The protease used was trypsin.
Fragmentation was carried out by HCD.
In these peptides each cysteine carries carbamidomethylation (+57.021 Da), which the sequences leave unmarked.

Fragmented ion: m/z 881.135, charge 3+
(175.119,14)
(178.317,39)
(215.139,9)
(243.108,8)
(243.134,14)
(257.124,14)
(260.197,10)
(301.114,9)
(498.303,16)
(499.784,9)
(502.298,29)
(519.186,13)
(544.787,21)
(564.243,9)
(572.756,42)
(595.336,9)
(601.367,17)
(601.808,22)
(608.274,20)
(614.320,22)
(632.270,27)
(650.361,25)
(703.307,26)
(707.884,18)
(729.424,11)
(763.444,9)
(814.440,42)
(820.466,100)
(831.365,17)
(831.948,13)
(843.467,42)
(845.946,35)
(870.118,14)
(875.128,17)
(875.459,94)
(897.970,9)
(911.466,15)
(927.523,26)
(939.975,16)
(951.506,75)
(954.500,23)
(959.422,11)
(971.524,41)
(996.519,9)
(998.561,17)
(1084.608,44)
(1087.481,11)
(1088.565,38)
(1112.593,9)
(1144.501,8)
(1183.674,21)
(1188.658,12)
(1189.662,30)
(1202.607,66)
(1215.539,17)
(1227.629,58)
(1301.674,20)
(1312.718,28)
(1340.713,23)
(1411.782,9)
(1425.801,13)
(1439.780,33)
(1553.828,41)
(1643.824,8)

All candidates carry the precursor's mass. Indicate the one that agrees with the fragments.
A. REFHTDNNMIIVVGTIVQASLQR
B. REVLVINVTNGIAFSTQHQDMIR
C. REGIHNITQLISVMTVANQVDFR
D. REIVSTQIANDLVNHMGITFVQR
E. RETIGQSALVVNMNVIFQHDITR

Selected: D, REIVSTQIANDLVNHMGITFVQR. How many b and y ions match? 1 for A, 2 for B, 2 for C, 26 for D and 1 for E.

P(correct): 0.99
Peak labels: 820.466 = y7 | 875.459 = p-NH3 3+ | 951.506 = y8 | 1202.607 = y10 | 1227.629 = b11 | 814.440 = b7 | 1553.828 = b14 | 1088.565 = y9 | 845.946 = b15 2+ | 1439.780 = b13 | 1312.718 = a12 | 927.523 = b8 | 650.361 = y5 | 1340.713 = b12 | 601.808 = y10 2+ | 614.320 = b11 2+ | 544.787 = y9 2+ | 1301.674 = y11 | 707.884 = y12 2+ | 875.128 = p-H2O 3+ | 998.561 = b9 | 939.975 = b17 2+ | 498.303 = b4 | 911.466 = b16 2+ | 243.134 = internal EI | 175.119 = y1 | 996.519 = b18 2+ | 301.114 = internal AND | 215.139 = internal IT | 763.444 = y6 | 499.784 = b9 2+ | 1411.782 = a13 | 1643.824 = y14